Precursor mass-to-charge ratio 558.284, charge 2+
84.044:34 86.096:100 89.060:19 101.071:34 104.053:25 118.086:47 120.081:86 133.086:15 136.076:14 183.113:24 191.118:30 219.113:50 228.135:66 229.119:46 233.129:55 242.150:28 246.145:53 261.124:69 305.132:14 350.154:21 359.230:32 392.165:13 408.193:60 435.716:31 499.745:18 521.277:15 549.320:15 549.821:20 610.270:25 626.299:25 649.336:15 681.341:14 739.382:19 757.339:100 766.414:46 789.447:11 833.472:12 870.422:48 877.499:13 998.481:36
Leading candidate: FAMPYFIQV [0.99]
Calculated mass: 1114.5521 Da
Order not fixed by the main ion series: F1-A2, P4-Y5
Fragment ions:
imm Q-17 84.044
imm L/I 86.096
imm Q 101.071
imm M 104.053
y1 118.086
imm F 120.081
imm Y 136.076
a2 191.118
b2 219.113
y2-18 228.135
y2-17 229.119
int(PY-28) 233.129
int(IQ) 242.150
y2 246.145
int(PY) 261.124
b3 350.154
y3 359.230
int(MPY) 392.165
int(PYF) 408.193
int(PYFI) 521.277
b5 610.270
int(PYFIQ) 649.336
b6 757.339
y6 766.414
b7 870.422
b8 998.481

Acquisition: The material is from Homo sapiens. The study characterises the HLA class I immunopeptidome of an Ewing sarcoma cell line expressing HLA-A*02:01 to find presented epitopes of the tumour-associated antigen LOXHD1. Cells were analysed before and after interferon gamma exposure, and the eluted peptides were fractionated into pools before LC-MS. Digestion: none; peptides measured without protease treatment. For these measurements the instrument was Orbitrap Fusion and fragmentation was done by HCD.